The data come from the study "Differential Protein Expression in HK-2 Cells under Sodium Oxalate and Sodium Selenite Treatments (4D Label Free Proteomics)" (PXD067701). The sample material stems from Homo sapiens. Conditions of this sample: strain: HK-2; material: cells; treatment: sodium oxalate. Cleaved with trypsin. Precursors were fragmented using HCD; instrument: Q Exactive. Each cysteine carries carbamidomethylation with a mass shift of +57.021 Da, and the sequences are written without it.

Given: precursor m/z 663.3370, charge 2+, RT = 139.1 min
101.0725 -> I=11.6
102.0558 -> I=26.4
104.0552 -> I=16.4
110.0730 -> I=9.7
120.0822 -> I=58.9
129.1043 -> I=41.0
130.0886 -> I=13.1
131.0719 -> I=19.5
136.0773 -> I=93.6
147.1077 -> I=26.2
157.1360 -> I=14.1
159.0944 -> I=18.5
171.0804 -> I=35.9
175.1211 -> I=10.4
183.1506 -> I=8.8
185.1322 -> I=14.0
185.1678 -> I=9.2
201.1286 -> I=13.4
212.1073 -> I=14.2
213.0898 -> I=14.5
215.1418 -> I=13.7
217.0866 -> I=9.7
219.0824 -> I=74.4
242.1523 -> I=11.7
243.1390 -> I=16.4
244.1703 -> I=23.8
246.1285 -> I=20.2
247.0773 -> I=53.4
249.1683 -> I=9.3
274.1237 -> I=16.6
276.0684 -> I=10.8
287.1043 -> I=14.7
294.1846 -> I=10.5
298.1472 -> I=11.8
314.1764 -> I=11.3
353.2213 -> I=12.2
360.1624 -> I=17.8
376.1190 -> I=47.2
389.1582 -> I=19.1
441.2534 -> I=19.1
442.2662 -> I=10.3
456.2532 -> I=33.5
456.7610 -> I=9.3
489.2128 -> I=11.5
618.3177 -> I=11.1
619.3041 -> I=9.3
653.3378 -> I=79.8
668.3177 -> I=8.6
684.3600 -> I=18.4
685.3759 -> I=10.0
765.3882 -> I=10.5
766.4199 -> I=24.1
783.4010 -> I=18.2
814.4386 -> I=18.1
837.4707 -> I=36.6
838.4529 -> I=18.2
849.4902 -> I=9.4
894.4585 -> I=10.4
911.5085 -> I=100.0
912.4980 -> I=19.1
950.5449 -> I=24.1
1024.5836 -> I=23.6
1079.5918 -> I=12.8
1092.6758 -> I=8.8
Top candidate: DMELALPDFFK
Assignment confidence: almost certain
PTMs: none
Precursor mass error: +16.7 ppm
Bonds covered: 7 of 10
Organism: Homo sapiens
Neutral mass: 1324.659 Da
Specificity: one end was not made by the enzyme
Interpreted peaks: 102.0558 -> imm. E, 104.0552 -> imm. M, 120.0822 -> imm. F, 129.1043 -> y1-H2O, 130.0886 -> y1-NH3, 219.0824 -> a2, 247.0773 -> b2, 294.1846 -> y2, 314.1764 -> int ELA, 376.1190 -> b3, 441.2534 -> y3, 489.2128 -> b4, 653.3378 -> y5, 766.4199 -> y6, 837.4707 -> y7, 950.5449 -> y8, 1079.5918 -> y9